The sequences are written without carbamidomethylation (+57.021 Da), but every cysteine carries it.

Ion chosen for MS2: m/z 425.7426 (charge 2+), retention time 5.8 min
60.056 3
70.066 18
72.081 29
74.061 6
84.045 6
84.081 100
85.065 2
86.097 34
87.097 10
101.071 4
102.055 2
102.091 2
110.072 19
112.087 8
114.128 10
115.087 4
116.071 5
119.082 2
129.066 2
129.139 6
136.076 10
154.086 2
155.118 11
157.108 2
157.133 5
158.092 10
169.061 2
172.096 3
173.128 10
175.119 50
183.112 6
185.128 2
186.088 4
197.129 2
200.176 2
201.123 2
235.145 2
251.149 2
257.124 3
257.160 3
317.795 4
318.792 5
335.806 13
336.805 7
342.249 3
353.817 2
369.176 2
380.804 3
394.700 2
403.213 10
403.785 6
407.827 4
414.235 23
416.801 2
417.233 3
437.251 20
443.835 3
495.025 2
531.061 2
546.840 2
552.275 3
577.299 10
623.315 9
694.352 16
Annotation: y(1) (175.119), y(3) (437.251), y(4) (552.275), y(5) (623.315), y(6) (694.352), b(1) (157.133), b(4) (414.235), b(5) (577.299), y(1)-H2O (157.108), y(1)-NH3 (158.092), y(2)-NH3 (257.160), a(1) (129.139), a(2) (200.176), precursor-NH3++ (417.233), immonium V (72.081), immonium K-NH3 (84.081), immonium R-NH3 (112.087), immonium Y (136.076)
Possible identities: {"(me2)-KAADYVR": 0.85, "K(me2)AADYVR": 0.05}
The doubt is over which residue is modified.
Chemical formula: C38H63N11O11
Theoretical neutral mass: 849.4709 Da
Error: -0.2 ppm
From protein: Mitochondrial pyruvate carrier 1 (Mpc1, P63030)
Location: 8-14
Protein's organism: Mus musculus
Measured neutral mass: 849.471 Da

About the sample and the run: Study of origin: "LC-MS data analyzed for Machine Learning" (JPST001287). This sample is of Mus musculus origin. Experimental condition: strain: C57BL/6; material: liver; health: healthy adult male; extract: tryptic and Lys-C peptides; mix: light and heavy dimethyl-labelled liver digest 1:1. Digestion enzyme: trypsin. The experiment used Q Exactive as its mass spectrometer.